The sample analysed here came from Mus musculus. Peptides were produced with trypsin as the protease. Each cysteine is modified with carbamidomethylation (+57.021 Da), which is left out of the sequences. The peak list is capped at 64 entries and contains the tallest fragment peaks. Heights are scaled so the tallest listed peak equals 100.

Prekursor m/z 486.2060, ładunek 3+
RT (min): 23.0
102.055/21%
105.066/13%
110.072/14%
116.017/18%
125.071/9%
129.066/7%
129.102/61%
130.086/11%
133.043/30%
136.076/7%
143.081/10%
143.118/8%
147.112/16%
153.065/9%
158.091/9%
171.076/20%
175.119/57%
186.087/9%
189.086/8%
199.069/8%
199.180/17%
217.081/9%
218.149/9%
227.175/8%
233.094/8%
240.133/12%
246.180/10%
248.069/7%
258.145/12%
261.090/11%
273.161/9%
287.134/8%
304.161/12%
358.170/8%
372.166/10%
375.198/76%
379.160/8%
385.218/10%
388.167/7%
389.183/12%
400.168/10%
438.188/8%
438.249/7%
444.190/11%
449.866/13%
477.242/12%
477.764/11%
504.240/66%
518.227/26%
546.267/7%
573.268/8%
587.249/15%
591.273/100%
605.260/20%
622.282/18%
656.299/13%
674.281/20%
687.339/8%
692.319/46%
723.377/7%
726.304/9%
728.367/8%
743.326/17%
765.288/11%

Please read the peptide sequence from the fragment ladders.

Precursor at m/z 486.2060 and 3+, hence neutral mass 1455.596 Da.

From the C-terminus, the y series, with water plus one proton (19.018) as its origin:
y1 175.119: +156.101 = R
y2 304.161: +129.042 = E
y3 375.198: +71.037 = A
y4 504.240: +129.042 = E
y5 591.273: +87.033 = S
y6 692.319: +101.046 = T
MH+ - last y ion: 764.28 = an unassigned stretch

Starting from a proton (1.007), the b series reads from the N-terminus:
b2 258.145: +257.138 = a mass that would fit E + K, or R + T
b3 389.183: +131.038 = M
b4 518.227: +129.044 = E
b5 605.260: +87.033 = S
b6 765.288: +160.028 = C(+57.02)

Putting the steps together: {257.138}MESCTSEAER. This is not a full sequence.

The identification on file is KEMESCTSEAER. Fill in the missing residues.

- KE: calculated 257.138, observed 257.138
Total: 1455.597 Da calculated, 1455.596 Da from the precursor.

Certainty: 0.99
Fragment annotation: [(102.055, "Imm-E"), (133.043, "Imm-C(cam)"), (158.091, "y_1-NH3"), (171.076, "internal TS-H2O"), (175.119, "y_1"), (189.086, "internal TS"), (199.069, "internal ES-H2O"), (217.081, "internal ES"), (233.094, "internal EM-CO"), (240.133, "b_2-H2O"), (248.069, "internal SC"), (258.145, "b_2"), (261.090, "internal EM"), (287.134, "y_2-NH3"), (304.161, "y_2"), (358.170, "y_3-NH3"), (375.198, "y_3"), (389.183, "b_3"), (504.240, "y_4"), (518.227, "b_4"), (573.268, "y_5-H2O"), (587.249, "b_5-H2O"), (591.273, "y_5"), (605.260, "b_5"), (692.319, "y_6"), (765.288, "b_6")]